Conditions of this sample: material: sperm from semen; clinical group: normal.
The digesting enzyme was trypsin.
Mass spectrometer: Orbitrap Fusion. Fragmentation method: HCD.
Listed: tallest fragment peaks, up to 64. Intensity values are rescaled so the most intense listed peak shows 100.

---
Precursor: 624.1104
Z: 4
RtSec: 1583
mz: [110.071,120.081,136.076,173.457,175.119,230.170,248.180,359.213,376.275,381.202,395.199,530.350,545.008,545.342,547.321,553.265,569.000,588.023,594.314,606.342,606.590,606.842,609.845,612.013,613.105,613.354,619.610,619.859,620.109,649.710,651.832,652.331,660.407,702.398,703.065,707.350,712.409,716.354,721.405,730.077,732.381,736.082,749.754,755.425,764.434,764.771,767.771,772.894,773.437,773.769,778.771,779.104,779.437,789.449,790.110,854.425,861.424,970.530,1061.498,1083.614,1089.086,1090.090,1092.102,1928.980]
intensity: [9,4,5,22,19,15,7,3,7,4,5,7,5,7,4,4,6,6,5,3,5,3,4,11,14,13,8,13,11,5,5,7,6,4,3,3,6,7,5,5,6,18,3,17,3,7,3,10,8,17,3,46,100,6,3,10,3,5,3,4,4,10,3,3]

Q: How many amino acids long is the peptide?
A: Number of residues: 15.

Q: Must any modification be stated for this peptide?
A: Yes, the peptide carries a TMT 6/10/11-plex tag on the N-terminus, a TMT 6/10/11-plex tag on K6 and a TMT 6/10/11-plex tag on K7.

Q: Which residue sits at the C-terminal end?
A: The residue is arginine (R).

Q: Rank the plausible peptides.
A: (tmt)-ELMEEK(tmt)K(tmt)EEITGTLR
P(correct): 99%

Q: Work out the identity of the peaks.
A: 175.119 [y1] | 230.170 [tag ion] | 359.213 [b1] | 545.008 [y10+++] | 545.342 [y10+++ isotope] | 547.321 [y5] | 569.000 [b8+++] | 588.023 [y11+++] | 609.845 [b6++] | 612.013 [b9+++] | 619.610 [parent-H2O++++] | 619.859 [parent-NH3++++] | 620.109 [parent-NH3++++ isotope] | 649.710 [b10+++] | 660.407 [y6] | 702.398 [b12+++] | 712.409 [y14+++] | 732.381 [b4] | 736.082 [b13+++] | 773.769 [b14+++] | 789.449 [y7] | 861.424 [b5]